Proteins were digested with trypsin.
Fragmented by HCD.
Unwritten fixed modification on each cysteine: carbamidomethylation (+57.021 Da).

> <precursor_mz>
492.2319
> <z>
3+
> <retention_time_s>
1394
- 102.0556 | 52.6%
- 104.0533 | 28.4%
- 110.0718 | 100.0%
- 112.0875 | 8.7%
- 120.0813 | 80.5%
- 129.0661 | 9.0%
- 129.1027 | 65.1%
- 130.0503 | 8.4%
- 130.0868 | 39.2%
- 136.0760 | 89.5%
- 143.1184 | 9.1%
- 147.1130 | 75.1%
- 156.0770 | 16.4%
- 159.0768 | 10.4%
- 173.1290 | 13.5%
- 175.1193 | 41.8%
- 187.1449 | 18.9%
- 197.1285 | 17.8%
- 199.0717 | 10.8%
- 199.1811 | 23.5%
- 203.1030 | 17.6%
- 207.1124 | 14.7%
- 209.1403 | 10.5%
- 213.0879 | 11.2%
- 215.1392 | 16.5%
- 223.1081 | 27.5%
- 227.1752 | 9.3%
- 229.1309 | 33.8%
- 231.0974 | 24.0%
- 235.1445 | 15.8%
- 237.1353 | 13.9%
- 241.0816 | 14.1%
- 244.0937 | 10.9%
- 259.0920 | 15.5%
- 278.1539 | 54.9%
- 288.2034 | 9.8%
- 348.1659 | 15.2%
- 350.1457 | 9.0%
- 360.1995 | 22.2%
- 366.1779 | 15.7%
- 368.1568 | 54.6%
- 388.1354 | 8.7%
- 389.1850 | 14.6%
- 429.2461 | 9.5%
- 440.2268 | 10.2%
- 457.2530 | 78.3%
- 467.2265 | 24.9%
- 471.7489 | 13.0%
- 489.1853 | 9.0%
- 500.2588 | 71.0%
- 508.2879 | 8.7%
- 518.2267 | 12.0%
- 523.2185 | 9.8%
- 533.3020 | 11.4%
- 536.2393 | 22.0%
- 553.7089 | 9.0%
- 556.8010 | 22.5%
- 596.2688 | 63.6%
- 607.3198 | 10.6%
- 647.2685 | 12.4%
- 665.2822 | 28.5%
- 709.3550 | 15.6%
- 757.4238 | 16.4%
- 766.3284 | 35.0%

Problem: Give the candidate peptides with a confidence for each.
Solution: TEHVEITEEEMK
Match confidence: firm, 99%
Other contenders: none

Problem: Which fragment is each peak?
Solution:
110.0718  imm H
147.1130  y(1)
129.1027  y(1)-H2O
596.2688  b(5)
278.1539  y(2)
368.1568  b(3)
102.0556  imm E
130.0868  y(1)-NH3
766.3284  y(6)
665.2822  y(5)
104.0533  imm M
467.2265  b(4)
231.0974  b(2)
536.2393  y(4)
203.1030  a(2)
366.1779  int. EHV
709.3550  b(6)
348.1659  int. EHV-H2O
389.1850  y(3)-H2O
647.2685  y(5)-H2O
518.2267  y(4)-H2O
213.0879  b(2)-H2O
350.1457  b(3)-H2O
489.1853  int. TEEE
388.1354  int. EEE

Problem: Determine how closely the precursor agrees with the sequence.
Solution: Against the calculated m/z of 492.2292, the error is +5.5 ppm.

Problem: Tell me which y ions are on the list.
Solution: y1, y2, y4, y5 and y6.

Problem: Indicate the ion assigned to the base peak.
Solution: You are looking at imm H at m/z 110.0718, which corresponds to the immonium ion of histidine.